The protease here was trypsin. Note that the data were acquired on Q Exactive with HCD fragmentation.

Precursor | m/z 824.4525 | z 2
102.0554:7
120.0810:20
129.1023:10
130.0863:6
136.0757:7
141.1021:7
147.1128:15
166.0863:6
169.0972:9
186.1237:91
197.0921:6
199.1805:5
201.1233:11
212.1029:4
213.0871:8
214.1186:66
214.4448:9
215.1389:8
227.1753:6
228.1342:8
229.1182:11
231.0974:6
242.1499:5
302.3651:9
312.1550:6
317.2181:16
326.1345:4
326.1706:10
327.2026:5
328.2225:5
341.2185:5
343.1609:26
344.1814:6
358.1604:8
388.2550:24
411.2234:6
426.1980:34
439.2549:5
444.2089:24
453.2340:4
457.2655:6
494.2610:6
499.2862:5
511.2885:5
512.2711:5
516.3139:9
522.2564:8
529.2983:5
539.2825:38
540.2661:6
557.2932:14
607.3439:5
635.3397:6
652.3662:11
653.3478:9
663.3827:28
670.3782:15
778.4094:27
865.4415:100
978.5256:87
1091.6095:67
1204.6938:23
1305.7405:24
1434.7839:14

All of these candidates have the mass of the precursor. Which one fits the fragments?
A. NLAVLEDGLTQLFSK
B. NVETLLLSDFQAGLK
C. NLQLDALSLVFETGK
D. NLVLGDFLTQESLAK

B.

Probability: 0.99
Peak identities: 147.1128 [y1+], 317.2181 [y3+], 388.2550 [y4+], 516.3139 [y5+], 663.3827 [y6+], 778.4094 [y7+], 865.4415 [y8+], 978.5256 [y9+], 1091.6095 [y10+], 1204.6938 [y11+], 1305.7405 [y12+], 1434.7839 [y13+], 214.1186 [b2+], 343.1609 [b3+], 444.2089 [b4+], 557.2932 [b5+], 670.3782 [b6+], 129.1023 [y1-H2O+], 130.0863 [y1-NH3+], 499.2862 [y5-NH3+], 197.0921 [b2-NH3+], 326.1345 [b3-NH3+], 426.1980 [b4-H2O+], 539.2825 [b5-H2O+], 540.2661 [b5-NH3+], 652.3662 [b6-H2O+], 653.3478 [b6-NH3+], 186.1237 [a2+], 529.2983 [a5+], 199.1805 [int(LL-CO)], 201.1233 [int(LS)], 213.0871 [int(ET-H2O)], 215.1389 [int(TL)], 227.1753 [int(LL)], 229.1182 [int(VE)], 231.0974 [int(ET)], 242.1499 [int(AGL)], 326.1706 [int(ETL-H2O)], 328.2225 [int(TLL)], 344.1814 [int(ETL)], 457.2655 [int(ETLL)], 102.0554 [E immonium], 120.0810 [F immonium]